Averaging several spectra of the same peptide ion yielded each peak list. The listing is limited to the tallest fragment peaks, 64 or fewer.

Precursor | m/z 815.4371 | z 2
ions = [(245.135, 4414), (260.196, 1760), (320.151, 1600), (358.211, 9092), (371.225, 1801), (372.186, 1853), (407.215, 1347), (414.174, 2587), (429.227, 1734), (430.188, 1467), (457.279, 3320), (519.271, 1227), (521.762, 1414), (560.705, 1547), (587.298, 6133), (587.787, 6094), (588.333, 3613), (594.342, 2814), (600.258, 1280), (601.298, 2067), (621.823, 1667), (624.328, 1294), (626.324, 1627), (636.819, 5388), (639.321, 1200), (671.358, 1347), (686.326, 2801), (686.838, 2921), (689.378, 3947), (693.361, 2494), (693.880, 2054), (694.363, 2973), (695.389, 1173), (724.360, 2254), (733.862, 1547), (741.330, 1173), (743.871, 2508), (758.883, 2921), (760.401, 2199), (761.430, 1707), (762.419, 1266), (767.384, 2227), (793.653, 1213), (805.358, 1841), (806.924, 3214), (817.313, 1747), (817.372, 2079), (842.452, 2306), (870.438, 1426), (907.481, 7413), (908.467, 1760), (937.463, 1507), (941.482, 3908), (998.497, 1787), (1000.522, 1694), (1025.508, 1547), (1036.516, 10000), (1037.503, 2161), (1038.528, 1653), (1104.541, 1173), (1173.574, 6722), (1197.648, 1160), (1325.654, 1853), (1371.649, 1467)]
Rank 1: LMLVHEFATAQELK
Conf.: 99%
Competing matches: nothing close
Elemental formula: C74H120N18O21S; Matched intensity: 59%; Backbone bonds with an ion: 10 of 13; Stretches of unproven order: A10-E12, L13-K14
Fragment annotation: 260.20 y2; 588.33 y5; 689.38 y6; 760.40 y7; 907.48 y8; 1036.52 y9; 1173.57 y10; 587.30 y10 2+; 636.82 y11 2+; 693.36 y12 2+; 758.88 y13 2+; 245.14 b2; 358.21 b3; 457.28 b4; 594.34 b5; 870.44 b7; 941.48 b8; 521.76 b9 2+; 371.23 y3-H2O; 671.36 y6-H2O; 372.19 y7-NH3 2+; 733.86 b13-NH3 2+; 842.45 a7; 806.92 parent-NH3 2+; 414.17 HEF internal; 430.19 TAQE internal; 1037.50 y9 isotope

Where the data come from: The origin of the sample is Zea mays. Fragmentation was carried out by CID.